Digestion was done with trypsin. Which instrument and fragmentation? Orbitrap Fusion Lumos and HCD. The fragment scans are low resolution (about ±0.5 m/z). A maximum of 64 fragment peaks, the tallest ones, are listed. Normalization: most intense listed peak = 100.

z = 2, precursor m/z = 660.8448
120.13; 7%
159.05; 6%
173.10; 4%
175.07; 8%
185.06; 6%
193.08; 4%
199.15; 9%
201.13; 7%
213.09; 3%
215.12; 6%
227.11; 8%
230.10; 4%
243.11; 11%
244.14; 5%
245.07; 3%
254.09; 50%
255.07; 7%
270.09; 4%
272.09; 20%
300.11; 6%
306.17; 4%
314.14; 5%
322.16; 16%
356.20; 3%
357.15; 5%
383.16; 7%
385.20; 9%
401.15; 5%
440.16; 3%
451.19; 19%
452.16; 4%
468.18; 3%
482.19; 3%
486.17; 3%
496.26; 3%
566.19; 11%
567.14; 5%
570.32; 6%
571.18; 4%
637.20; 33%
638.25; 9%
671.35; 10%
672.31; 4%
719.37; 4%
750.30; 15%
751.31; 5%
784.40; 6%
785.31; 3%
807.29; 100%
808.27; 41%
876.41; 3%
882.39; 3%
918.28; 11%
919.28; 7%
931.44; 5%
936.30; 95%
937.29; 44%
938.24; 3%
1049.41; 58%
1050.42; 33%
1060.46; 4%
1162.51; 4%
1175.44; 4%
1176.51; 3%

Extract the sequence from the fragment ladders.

Converting the precursor at m/z 660.8448 (2+) to neutral mass gives 1319.675 Da.

y series, C-terminal residue first, counted from water plus a proton (19.018):
y1 175.07: +156.05 = R
y2 322.16: +147.09 = F
y3 451.19: +129.03 = E
y4 566.19: +115.00 = D
y5 637.20: +71.01 = A
y6 750.30: +113.10 = L/I
y7 807.29: +56.99 = G
y8 936.30: +129.01 = E
y9 1049.41: +113.11 = L/I
y10 1162.51: +113.10 = L/I
Step from the last y ion to MH+: 158.17 = a gap, perhaps A + S, or G + T

b series, read from the N-terminus, starting from a proton (1.007):
b2 159.05: +158.04 = a gap, perhaps A + S, or G + T
b3 272.09: +113.04 = L/I
b4 385.20: +113.11 = L/I

Together the steps give <gap 158.04>LLEGLADEFR, with each open stretch written as its mass. L stands for leucine or isoleucine, which have the same mass.

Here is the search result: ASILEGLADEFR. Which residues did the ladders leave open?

AS accounts for the 158.04 gap (calc. 158.069).
The peptide's calculated mass is 1319.672 Da.

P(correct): 99%
Fragment ions:
mz,ion
120.13,immonium F
159.05,b2
175.07,y1
254.09,b3-18
272.09,b3
322.16,y2
357.15,a4
385.20,b4
451.19,y3
452.16,y3+i
486.17,a5
496.26,b5-18
566.19,y4
567.14,y4+i
637.20,y5
638.25,y5+i
750.30,y6
751.31,y6+i
807.29,y7
808.27,y7+i
918.28,y8-18
936.30,y8
937.29,y8+i
1049.41,y9
1050.42,y9+i
1162.51,y10